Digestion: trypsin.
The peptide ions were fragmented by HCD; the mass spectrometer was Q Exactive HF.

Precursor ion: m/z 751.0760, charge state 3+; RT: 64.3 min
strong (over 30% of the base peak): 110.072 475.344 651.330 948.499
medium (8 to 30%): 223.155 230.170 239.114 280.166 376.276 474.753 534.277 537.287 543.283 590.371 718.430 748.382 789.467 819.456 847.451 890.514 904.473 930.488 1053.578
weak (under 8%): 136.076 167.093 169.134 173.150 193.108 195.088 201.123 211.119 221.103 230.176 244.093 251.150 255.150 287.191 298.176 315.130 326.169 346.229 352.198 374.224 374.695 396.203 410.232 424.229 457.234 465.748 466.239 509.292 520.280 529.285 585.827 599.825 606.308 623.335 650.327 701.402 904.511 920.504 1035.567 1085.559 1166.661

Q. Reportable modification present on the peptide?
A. Yes; a TMT 6/10/11-plex tag on the N-terminus and a TMT 6/10/11-plex tag on K16.

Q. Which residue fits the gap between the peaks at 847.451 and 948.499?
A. The residue mass of threonine (T) is 101.048, which matches the gap of 101.048.

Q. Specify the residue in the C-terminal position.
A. K = lysine.

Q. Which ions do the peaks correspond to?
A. 376.276: y1, 475.344: y2, 590.371: y3, 718.430: y4, 789.467: y5, 890.514: y6, 1053.578: y7, 1166.661: y8, 287.191: b1, 374.224: b2, 537.287: b3, 651.330: b4, 748.382: b5, 847.451: b6, 948.499: b7, 1085.559: b8, 543.283: b8(2+), 599.825: b9(2+), 701.402: y4-17, 1035.567: y7-18, 930.488: b7-18, 534.277: b8-18(2+), 346.229: a2, 509.292: a3, 623.335: a4, 819.456: a6, 920.504: a7, 201.123: VT internal, 211.119: TH-28 internal, 221.103: TH-18 internal, 223.155: HI-28 internal, 239.114: TH internal, 244.093: QD internal, 251.150: HI internal, 280.166: PVT-18 internal, 298.176: PVT internal, 315.130: AQD internal, 352.198: THI internal, 110.072: immonium H, 136.076: immonium Y, 230.170: cleaved tag

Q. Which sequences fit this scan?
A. [+229.1629]-GSYNPVTHIYTAQDVK[+229.1629]
Estimated probability: 0.99

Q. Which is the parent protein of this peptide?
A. Beta-hexosaminidase subunit alpha (HEXA, P06865), residues 225 to 240.

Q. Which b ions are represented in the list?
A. b1, b2, b3, b4, b5, b6, b7, b8 and b9.